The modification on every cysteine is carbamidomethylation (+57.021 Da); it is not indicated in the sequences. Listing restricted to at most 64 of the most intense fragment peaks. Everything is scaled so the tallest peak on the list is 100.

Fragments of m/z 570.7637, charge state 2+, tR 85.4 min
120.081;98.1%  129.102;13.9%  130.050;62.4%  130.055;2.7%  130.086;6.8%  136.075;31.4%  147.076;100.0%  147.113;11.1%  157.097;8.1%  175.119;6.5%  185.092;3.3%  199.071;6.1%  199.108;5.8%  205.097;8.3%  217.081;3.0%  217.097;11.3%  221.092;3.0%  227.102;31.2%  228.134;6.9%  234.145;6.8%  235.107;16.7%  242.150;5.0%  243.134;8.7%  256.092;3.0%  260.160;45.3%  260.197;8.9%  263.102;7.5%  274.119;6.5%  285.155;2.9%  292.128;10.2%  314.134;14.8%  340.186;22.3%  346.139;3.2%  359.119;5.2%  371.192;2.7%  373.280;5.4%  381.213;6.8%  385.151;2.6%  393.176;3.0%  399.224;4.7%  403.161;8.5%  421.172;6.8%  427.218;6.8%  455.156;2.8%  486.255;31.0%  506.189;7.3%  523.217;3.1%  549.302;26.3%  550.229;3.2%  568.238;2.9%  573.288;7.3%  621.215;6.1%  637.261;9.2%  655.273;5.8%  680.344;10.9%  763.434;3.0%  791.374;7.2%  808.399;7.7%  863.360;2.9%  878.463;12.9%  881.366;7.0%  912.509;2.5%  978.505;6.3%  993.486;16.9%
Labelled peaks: 147.08: y1 | 120.08: F immonium | 130.05: y1-NH3 | 260.16: y2 | 227.10: int. PE | 486.26: y4 | 340.19: int. PEL | 235.11: int. FS | 314.13: int. SPE | 217.10: int. FS-H2O | 292.13: b3 | 637.26: b6-H2O | 243.13: y2-NH3 | 403.16: b4-H2O | 205.10: b2 | 157.10: int. SP-CO | 573.29: y5 | 881.37: b8 | 421.17: b4 | 427.22: int. SPEL | 274.12: b3-H2O | 199.07: int. SE-H2O | 655.27: b6 | 199.11: int. PE-CO | 242.15: y2-H2O | 185.09: int. SP | 550.23: b5-H2O | 217.08: int. SE | 393.18: a4 | 863.36: b8-H2O | 568.24: b5 | 371.19: y3-H2O
Proposed peptide: FGSEFSPELQ
Probability correct: 99%
Formula: C52H73N11O18
Error: -0.6 ppm
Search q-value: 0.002
Protein: Hemoglobin fetal subunit beta (P02081)
Protein positions: 117-126
Taxon: Bos taurus
Measured neutral mass: 1139.513 Da
Cleavage: one end was not made by the enzyme

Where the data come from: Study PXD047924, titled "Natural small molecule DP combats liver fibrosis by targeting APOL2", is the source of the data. The sample analysed here came from Homo sapiens. The sample: strain: LX-2; material: hepatic stellate cells (live-cell labeling); comparison: 20 µM DP-PT probe versus 20 µM DP-PT probe plus 100 µM DP. Digestion protease: trypsin. These are HCD spectra acquired on Q Exactive.